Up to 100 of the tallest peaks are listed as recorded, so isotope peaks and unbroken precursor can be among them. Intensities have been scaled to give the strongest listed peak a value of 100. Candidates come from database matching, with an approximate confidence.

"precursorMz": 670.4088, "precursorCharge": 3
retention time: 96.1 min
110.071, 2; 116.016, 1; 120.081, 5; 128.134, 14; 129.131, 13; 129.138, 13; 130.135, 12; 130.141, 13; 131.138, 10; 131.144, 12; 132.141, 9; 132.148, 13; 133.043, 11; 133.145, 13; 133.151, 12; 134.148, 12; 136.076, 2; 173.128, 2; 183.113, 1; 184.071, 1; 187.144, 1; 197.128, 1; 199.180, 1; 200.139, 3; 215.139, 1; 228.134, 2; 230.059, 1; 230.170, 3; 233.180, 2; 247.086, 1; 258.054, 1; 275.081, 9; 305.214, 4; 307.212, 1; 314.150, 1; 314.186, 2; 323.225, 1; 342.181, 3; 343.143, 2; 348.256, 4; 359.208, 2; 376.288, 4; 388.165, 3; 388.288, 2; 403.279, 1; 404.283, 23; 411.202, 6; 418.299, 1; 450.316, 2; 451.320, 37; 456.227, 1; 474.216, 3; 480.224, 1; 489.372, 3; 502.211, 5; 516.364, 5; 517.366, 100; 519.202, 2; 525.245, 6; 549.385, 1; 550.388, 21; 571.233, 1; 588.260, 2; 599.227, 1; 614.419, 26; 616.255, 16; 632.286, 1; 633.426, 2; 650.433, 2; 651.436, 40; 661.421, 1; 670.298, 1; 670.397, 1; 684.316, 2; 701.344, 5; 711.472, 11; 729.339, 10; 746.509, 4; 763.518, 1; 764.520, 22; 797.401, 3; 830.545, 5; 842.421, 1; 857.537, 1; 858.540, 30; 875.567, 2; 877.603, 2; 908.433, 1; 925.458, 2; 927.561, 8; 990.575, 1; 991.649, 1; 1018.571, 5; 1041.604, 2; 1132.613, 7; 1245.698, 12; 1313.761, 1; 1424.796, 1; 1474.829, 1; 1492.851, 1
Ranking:
1. [TMTpro]-VIPPFC[Carbamidomethyl]NLLTVK[TMTpro] (99%)
Formula: C82[13C]14H159N17[15N]4O22S
Calculated monoisotopic mass: 2008.2040 Da
Error: +0.3 ppm
Bond coverage: 11 of 11
Peptide ends: one end was not made by the enzyme
Residues the ladder does not order: none
Peak identities:
- 451.320: y1
- 550.388: y2
- 651.436: y3
- 764.520: y4
- 877.603: y5
- 991.649: y6
- 1492.851: y10
- 404.283: b1
- 517.366: b2
- 614.419: b3
- 711.472: b4
- 858.540: b5
- 1018.571: b6
- 1132.613: b7
- 1245.698: b8
- 633.426: y3-H2O
- 746.509: y4-H2O
- 1474.829: y10-H2O
- 376.288: a1
- 489.372: a2
- 830.545: a5
- 990.575: a6
- 187.144: internal LT-CO
- 197.128: internal LT-H2O
- 200.139: internal NL-CO
- 215.139: internal LT
- 228.134: internal NL
- 247.086: internal C[Carbamidomethyl]N-CO
- 275.081: internal C[Carbamidomethyl]N
- 342.181: internal PPF
- 388.165: internal C[Carbamidomethyl]NL
- 502.211: internal PPFC[Carbamidomethyl]
- 519.202: internal PFC[Carbamidomethyl]N
- 616.255: internal PPFC[Carbamidomethyl]N
- 632.286: internal PFC[Carbamidomethyl]NL
- 729.339: internal PPFC[Carbamidomethyl]NL
- 120.081: imm F
- 133.043: imm C(cam)
- 305.214: cleaved tag
- 128.134: reporter
- 129.131: reporter
- 129.138: reporter
- 130.135: reporter
- 130.141: reporter
- 131.138: reporter
- 131.144: reporter
- 132.141: reporter
- 132.148: reporter
- 133.145: reporter
- 133.151: reporter
- 134.148: reporter

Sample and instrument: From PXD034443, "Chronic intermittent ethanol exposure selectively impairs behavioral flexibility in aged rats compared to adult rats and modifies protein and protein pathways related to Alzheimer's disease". The sample originates from Rattus norvegicus. Sample details: material: hippocampus; time: aged (70 weeks old at start); tmt mix: ethanol gavage and water gavage rats; fraction: 17. Protease: trypsin. Source instrument: Q Exactive HF.